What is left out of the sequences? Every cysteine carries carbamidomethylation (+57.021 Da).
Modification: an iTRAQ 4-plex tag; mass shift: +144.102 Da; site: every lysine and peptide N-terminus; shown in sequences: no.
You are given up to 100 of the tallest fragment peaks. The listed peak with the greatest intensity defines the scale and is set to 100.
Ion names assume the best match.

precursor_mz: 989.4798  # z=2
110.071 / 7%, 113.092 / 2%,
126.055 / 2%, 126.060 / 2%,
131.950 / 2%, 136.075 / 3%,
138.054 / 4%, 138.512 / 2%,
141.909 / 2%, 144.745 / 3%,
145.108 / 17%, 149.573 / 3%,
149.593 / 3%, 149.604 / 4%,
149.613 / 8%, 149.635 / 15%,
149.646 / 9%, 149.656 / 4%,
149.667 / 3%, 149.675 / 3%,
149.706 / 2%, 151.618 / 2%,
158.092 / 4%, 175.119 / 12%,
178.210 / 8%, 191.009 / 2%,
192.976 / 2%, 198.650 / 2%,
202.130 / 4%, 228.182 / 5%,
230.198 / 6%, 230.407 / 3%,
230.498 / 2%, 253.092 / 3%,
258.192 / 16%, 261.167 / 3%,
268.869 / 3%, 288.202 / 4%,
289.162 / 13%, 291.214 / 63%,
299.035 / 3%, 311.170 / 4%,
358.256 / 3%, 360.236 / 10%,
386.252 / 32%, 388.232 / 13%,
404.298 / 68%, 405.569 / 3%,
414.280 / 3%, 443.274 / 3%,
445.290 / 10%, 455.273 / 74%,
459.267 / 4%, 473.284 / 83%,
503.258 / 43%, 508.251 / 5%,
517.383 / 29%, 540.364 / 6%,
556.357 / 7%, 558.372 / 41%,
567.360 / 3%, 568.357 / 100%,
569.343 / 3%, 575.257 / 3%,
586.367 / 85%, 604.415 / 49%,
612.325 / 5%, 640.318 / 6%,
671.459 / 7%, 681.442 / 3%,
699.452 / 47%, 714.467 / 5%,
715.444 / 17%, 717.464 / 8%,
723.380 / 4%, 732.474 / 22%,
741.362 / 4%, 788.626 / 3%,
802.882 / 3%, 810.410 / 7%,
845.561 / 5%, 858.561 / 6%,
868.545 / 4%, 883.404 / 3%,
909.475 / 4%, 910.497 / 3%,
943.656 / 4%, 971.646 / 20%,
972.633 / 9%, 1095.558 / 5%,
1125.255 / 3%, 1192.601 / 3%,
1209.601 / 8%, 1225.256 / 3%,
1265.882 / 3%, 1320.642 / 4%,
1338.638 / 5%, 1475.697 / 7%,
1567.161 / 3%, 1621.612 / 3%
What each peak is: 175.12 -> y1, 288.20 -> y2, 473.28 -> y4, 723.38 -> y6, 810.41 -> y7, 909.48 -> y8, 1095.56 -> y9, 1209.60 -> y10, 1338.64 -> y11, 1475.70 -> y12, 202.13 -> b1, 289.16 -> b2, 388.23 -> b3, 503.26 -> b4, 640.32 -> b5, 883.40 -> b7, 158.09 -> y1-NH3, 455.27 -> y4-H2O, 1320.64 -> y11-H2O, 261.17 -> a2, 360.24 -> a3, 612.33 -> a5, 110.07 -> imm. H, 136.08 -> imm. Y, 145.11 -> intact tag
Suggested sequence: GSVDHENWVSSYNALR
P(correct): 99%
Chemical formula: C83[13C]3H128N25[15N]O28
Theoretical neutral mass: 1976.9462 Da
Mass error: -0.6 ppm
Matched intensity: 29%
Taxon: Mus musculus
Measured neutral mass: 1976.945 Da

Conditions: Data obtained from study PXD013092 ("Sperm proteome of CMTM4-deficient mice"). Sample organism: Mus musculus. Experimental condition: material: sperm; itraq mix: Cmtm4 knockout and wild type. enzyme=trypsin. Tandem mass spectra were obtained on Q Exactive.